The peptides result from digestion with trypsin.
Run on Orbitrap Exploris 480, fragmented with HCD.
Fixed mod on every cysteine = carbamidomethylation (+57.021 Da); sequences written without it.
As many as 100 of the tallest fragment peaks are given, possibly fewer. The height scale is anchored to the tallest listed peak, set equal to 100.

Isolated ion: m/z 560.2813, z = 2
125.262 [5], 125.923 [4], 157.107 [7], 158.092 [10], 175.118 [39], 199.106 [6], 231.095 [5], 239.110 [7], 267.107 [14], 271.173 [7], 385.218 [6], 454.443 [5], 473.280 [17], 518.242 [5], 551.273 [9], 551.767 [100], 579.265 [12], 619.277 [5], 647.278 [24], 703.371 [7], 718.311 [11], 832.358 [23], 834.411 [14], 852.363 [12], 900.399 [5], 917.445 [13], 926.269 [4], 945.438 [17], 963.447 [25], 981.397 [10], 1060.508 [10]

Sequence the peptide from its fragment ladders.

The 2+ precursor at m/z 560.2813 corresponds to a neutral mass of 1118.548 Da.

Take water plus a proton (19.018) as the start and read the y series from the C-terminus:
y1 175.118: +156.100 = R
y(n) 473.280: +298.162 = a gap, left open
y(n) 703.371: +230.091 = a gap, perhaps E + T, or M + V
y(n) 834.411: +131.040 = M
y(n) 963.447: +129.036 = E
From: last y ion; to: whole peptide (MH+); difference: 156.11 = R

Beginning at a proton (1.007), read the b ions from the N-terminus:
b(n) 518.242: +517.235 = a gap, left open
b(n) 647.278: +129.036 = E
b(n) 718.311: +71.033 = A
b(n) 832.358: +114.047 = N
b(n) 945.438: +113.080 = L/I
Difference between MH+ less water and the last b ion: 156.11 = R

Across the two ladders, b 518.242 to the complement of y 703.371: 101.05 = T

The match is REMTEANLR (calculated mass 1118.550 Da). The masses do not tell L from I, so that choice is not read from the ladders.

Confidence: 0.99
Ions assigned: 175.118: y1, 473.280: y4, 703.371: y6, 834.411: y7, 963.447: y8, 518.242: b4, 647.278: b5, 718.311: b6, 832.358: b7, 945.438: b8, 157.107: y1-H2O, 158.092: y1-NH3, 271.173: y2-NH3, 385.218: y3-NH3, 917.445: a8, 551.273: precursor-H2O^2, 551.767: precursor-NH3^2, 231.095: int. TE